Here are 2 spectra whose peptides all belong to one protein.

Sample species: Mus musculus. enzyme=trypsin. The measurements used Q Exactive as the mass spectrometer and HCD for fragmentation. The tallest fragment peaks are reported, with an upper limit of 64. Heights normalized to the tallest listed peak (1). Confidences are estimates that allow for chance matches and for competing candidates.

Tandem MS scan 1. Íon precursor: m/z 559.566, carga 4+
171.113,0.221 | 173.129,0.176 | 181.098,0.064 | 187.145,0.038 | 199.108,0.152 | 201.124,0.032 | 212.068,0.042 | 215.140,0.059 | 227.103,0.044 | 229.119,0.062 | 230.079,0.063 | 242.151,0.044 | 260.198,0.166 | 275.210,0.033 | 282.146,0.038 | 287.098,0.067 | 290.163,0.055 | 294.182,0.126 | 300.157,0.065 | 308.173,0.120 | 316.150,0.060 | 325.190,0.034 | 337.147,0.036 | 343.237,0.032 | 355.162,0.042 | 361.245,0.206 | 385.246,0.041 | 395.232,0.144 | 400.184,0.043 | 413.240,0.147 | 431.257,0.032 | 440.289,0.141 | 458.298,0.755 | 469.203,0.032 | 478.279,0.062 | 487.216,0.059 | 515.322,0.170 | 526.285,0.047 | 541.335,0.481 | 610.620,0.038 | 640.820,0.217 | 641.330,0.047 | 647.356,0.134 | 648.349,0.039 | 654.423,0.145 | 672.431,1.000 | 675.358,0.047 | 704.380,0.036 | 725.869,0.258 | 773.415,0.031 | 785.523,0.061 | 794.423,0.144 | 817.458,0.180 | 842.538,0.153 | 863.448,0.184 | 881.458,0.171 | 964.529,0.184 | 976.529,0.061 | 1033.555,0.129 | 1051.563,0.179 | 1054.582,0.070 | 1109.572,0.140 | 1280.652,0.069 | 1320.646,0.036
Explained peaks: 672.43 y6, 458.30 y4, 541.34 y5-H2O, 725.87 b14 2+, 171.11 b2, 361.25 y3, 964.53 b9, 817.46 b8, 1051.56 b10, 173.13 SI-CO internal, 260.20 y2, 842.54 y8, 199.11 TP internal, 413.24 LTPT internal, 654.42 y6-H2O, 440.29 y4-H2O, 1033.56 b10-H2O, 308.17 AVH internal, 1054.58 y10-NH3, 287.10 DNG internal, 300.16 TPT internal, 181.10 TP-H2O internal, 230.08 DN internal, 229.12 ID internal, 478.28 b5, 785.52 y7, 316.15 SID internal, 215.14 LT internal, 526.29 b10 2+, 242.15 b3, 227.10 PE internal, 400.18 IDNG internal, 385.25 GLLT internal, 282.15 TPT-H2O internal, 187.15 LT-CO internal, 704.38 b7, 343.24 y3-H2O, 201.12 SI internal, 773.42 b15-H2O 2+
Matches:
1) GIAVHPELFSIDNGLLTPTLK: 0.99

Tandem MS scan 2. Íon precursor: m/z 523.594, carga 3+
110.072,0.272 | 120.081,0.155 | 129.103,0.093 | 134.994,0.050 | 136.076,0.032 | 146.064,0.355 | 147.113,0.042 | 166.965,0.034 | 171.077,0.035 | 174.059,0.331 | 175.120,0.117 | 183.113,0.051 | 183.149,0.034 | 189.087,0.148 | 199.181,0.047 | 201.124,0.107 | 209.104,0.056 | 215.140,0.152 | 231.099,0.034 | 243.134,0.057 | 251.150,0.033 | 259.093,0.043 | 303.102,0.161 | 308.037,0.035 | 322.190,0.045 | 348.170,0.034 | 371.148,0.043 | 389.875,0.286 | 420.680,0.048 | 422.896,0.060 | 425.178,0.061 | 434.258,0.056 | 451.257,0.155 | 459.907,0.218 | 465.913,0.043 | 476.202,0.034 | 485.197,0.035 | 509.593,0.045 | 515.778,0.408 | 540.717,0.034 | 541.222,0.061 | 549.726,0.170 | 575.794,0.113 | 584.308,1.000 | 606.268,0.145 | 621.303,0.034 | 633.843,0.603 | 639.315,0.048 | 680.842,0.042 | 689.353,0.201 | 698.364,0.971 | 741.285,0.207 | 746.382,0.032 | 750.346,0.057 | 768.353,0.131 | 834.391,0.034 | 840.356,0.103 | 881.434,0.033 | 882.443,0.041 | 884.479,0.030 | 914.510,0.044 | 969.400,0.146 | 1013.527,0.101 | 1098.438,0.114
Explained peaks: 584.31 y8 2+, 698.36 y10 2+, 633.84 y9 2+, 515.78 y7 2+, 146.06 a1, 174.06 b1, 389.88 y8 3+, 110.07 immonium H, 689.35 y10-H2O 2+, 303.10 b2, 451.26 y6 2+, 120.08 immonium F, 215.14 EL-CO internal, 175.12 y1, 575.79 y8-NH3 2+, 1013.53 y7-NH3, 422.90 y9 3+, 243.13 EL internal, 322.19 y2, 465.91 y10 3+, 136.08 immonium Y, 884.48 y6-NH3
Matches:
1) [Acetyl]-MEVHELFRYFR: 0.99

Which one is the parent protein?
Long-chain-fatty-acid--CoA ligase 1 (Acsl1, P41216).

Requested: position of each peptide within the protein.
MEVHELFRYFR (1-11), GIAVHPELFSIDNGLLTPTLK (656-676).

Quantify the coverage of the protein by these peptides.
Of the 699 residues in the protein, the peptides cover 32, or 5%.